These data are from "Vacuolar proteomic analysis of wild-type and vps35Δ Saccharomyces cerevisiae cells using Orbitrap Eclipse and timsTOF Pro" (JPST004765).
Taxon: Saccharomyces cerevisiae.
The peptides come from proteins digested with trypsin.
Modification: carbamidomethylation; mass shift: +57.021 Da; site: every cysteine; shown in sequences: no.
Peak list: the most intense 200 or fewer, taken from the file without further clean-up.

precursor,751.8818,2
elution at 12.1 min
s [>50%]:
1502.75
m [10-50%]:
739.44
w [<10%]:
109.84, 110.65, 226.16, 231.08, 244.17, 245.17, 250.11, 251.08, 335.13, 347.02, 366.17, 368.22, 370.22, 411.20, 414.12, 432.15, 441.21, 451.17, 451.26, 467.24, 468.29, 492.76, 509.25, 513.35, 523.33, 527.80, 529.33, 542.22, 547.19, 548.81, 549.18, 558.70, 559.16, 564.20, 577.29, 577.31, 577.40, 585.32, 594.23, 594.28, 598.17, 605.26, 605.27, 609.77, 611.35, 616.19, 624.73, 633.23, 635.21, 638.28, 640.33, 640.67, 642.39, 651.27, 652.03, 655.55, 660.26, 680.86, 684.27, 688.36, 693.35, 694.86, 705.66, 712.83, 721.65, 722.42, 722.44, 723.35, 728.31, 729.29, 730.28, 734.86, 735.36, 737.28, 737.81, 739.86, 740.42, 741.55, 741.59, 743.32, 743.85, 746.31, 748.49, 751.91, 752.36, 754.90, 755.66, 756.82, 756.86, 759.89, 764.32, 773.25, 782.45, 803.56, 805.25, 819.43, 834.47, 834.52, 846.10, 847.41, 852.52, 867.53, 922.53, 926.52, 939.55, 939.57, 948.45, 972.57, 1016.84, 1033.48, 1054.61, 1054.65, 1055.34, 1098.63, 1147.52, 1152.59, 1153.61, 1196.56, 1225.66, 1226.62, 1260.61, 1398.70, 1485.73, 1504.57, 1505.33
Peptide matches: {"NYGDNSLPERIPK": "very high"}
Molecular formula: C65H103N19O22; Theoretical neutral mass: 1501.7525 Da; Precursor error: -2.3 ppm; Share of listed intensity explained: 63%; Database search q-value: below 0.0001; Protein: Calcium-transporting ATPase 2 (PMC1, P38929); Position in protein: 90-102; Organism: Saccharomyces cerevisiae; Measured neutral mass: 1501.749 Da; Order not fixed by the main ion series: D4-N5, R10-I11, P12-K13
Fragment annotation: y2 at 244.17 | y4 at 513.35 | y5 at 642.39 | y6 at 739.44 | y6++ at 370.22 | y7 at 852.52 | y8 at 939.55 | y11 at 1225.66 | y12++ at 694.86 | b3 at 335.13 | b5 at 564.20 | b7 at 764.32 | y2-H2O at 226.16 | y6-NH3 at 722.42 | y7-H2O at 834.52 | y8-NH3 at 922.53 | b4-H2O at 432.15 | b6-H2O at 633.23 | b7-H2O at 746.31 | a2 at 250.11 | parent at 1502.75